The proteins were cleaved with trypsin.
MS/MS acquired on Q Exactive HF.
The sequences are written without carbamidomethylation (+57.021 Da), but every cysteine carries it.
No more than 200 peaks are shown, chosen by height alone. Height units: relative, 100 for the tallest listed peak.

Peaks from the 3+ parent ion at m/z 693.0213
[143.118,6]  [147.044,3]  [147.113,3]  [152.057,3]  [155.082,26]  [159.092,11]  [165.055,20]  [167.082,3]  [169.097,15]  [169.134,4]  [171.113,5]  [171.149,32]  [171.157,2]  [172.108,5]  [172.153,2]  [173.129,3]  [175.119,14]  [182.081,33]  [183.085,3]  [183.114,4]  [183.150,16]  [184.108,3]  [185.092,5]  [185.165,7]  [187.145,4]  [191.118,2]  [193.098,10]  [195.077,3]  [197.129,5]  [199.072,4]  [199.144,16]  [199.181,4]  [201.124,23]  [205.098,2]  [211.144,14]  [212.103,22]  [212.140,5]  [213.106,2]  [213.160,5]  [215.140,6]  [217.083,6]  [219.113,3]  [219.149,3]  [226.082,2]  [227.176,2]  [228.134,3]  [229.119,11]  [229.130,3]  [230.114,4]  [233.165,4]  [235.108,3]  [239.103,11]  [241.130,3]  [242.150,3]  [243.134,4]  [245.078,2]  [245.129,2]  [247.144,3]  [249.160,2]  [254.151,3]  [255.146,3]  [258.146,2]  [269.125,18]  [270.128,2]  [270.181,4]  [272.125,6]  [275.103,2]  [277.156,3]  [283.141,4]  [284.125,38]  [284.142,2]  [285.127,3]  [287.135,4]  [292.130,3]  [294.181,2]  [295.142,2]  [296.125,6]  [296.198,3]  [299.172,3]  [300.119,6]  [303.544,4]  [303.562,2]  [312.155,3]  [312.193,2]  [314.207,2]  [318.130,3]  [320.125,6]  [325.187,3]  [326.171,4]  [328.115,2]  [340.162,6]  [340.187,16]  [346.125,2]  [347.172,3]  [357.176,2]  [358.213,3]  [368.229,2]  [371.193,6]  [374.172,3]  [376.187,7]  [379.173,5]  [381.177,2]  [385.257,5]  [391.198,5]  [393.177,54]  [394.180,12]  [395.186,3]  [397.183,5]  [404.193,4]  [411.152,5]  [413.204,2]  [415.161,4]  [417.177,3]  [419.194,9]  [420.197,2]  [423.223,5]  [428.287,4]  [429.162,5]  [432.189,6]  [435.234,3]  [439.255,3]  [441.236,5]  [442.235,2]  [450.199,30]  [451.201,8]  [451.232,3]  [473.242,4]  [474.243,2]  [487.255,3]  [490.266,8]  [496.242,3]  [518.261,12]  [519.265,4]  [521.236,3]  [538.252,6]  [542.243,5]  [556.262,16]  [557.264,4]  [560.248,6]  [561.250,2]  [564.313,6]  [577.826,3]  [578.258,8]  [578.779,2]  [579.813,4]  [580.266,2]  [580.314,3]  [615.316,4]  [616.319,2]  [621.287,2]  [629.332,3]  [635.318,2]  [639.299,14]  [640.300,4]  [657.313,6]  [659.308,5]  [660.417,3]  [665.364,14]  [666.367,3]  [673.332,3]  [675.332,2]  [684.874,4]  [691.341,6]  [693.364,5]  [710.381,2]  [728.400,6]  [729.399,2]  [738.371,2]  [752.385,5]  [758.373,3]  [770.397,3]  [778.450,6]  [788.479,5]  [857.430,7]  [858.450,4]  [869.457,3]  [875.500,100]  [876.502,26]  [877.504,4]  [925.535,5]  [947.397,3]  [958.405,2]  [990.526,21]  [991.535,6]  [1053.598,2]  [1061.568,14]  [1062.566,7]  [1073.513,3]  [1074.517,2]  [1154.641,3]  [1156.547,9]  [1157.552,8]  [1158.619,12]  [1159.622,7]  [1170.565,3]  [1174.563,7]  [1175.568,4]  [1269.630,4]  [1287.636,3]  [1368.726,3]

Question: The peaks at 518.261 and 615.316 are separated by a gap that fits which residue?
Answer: The two peaks differ by 97.055; this matches proline (P), residue mass 97.053.

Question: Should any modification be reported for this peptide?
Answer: No reportable modification.

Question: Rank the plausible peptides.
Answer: VVGDFPIETDTIVIGAGPGGY
Confidence: 0.99

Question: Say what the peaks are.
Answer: y4 (393.177), y1 (182.081), a2 (171.149), y5 (450.199), int(GPG) (212.103), int(GPGG) (269.125), int(PIETD) (556.262), b2 (199.144), int(PIE) (340.187), y4 isotope (394.180), b5 (518.261), y2 (239.103), b11-H2O (1156.547), int(VGDF) (419.194), y5 isotope (451.201), y7 (578.258), a5 (490.266), b11-H2O isotope (1157.552), b11 (1174.563), int(PIETDT) (657.313), int(TDT-H2O) (300.119), b7 (728.400), int(VGD) (272.125), y3 (296.125), int(GDF) (320.125), b4 (371.193), y8 (691.341), int(PIET) (441.236), b11 isotope (1175.568), b6 (615.316), int(VIG) (270.181), b12-H2O (1269.630), int(DFPI) (473.242), b5 isotope (519.265), int(PIETD) isotope (557.264), int(GAGP) (283.141), int(GDFP) (417.177), y6 (521.236), int(FPIE) (487.255), y1 isotope (183.085), int(FPI) (358.213), int(TIV-H2O) (296.198), b10 (1073.513), int(TDT) (318.130), int(IGA) (242.150), int(IGAG) (299.172), y4 2nd isotope (395.186), int(GPGG) isotope (270.128), b7 isotope (729.399), int(ETD-H2O) (328.115), int(TIV) (314.207), int(ETD) (346.125), int(VGDF) isotope (420.197), int(GPG) isotope (213.106), int(PIET) isotope (442.235), int(DFPI) isotope (474.243), b10 isotope (1074.517), a2 isotope (172.153), b6 isotope (616.319)